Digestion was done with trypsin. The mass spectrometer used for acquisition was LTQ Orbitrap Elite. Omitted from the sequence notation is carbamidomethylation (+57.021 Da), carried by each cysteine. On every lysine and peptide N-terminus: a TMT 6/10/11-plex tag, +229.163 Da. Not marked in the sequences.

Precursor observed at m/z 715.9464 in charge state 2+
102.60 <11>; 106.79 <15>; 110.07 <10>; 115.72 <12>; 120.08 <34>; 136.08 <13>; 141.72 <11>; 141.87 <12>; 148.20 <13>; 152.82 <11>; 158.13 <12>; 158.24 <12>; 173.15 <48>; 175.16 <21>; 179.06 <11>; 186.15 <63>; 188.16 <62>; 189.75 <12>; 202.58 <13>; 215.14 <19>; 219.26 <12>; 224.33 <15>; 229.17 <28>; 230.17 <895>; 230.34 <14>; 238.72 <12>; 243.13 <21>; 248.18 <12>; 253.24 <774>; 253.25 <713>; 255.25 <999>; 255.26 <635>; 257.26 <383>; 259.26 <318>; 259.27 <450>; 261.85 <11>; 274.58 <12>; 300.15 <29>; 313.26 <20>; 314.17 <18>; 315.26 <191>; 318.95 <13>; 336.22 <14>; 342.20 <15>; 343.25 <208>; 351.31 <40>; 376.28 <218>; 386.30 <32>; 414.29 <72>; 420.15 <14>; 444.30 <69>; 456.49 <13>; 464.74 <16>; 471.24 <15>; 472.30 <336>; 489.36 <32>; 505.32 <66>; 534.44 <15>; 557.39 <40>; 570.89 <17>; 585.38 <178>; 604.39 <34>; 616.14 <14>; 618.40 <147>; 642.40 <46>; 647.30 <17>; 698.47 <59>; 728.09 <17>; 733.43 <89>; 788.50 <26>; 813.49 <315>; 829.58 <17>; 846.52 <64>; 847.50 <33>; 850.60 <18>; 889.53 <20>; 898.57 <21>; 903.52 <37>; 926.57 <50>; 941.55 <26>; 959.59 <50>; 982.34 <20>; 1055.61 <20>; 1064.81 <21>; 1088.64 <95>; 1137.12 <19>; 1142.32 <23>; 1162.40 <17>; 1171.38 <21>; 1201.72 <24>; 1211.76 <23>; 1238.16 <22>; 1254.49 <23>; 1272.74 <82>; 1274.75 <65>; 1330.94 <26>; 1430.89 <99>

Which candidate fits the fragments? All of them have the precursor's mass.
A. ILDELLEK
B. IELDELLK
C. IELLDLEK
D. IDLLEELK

Answer: C
How many b and y ions match? 8 for A, 9 for B, 14 for C and 7 for D.

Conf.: 99%
Fragment annotation:
* 230.17 = cleaved tag
* 315.26 = a1
* 342.20 = int LLD
* 343.25 = b1
* 376.28 = y1
* 444.30 = a2
* 471.24 = int ELLD
* 472.30 = b2
* 505.32 = y2
* 557.39 = a3
* 585.38 = b3
* 618.40 = y3
* 698.47 = b4
* 733.43 = y4
* 813.49 = b5
* 846.52 = y5
* 926.57 = b6
* 959.59 = y6
* 1055.61 = b7
* 1088.64 = y7
* 1430.89 = prec